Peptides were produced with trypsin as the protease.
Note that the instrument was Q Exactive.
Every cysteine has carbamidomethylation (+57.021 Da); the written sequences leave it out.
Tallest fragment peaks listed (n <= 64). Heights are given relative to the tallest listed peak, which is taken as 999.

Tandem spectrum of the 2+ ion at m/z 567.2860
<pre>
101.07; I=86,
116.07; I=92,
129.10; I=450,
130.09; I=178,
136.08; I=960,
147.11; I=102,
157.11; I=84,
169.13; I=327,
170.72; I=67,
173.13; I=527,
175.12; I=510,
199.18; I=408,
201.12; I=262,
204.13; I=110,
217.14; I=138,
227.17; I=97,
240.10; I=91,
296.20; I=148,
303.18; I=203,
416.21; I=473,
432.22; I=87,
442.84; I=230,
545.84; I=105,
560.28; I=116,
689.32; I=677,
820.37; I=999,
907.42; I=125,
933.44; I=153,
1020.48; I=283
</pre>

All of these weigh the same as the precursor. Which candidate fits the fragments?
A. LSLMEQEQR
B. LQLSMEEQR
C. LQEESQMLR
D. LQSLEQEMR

A fits best. Matching the b and y ions to the spectrum gives 9 for A, 4 for B, 2 for C and 2 for D.

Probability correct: 0.99
Matched peaks: y6 (820.37), y5 (689.32), a2 (173.13), y1 (175.12), y8 (1020.48), b2 (201.12), y2 (303.18), y7 (933.44), b3-H2O (296.20), y4 (560.28), y3 (432.22), Imm-Q (101.07), y1-H2O (157.11)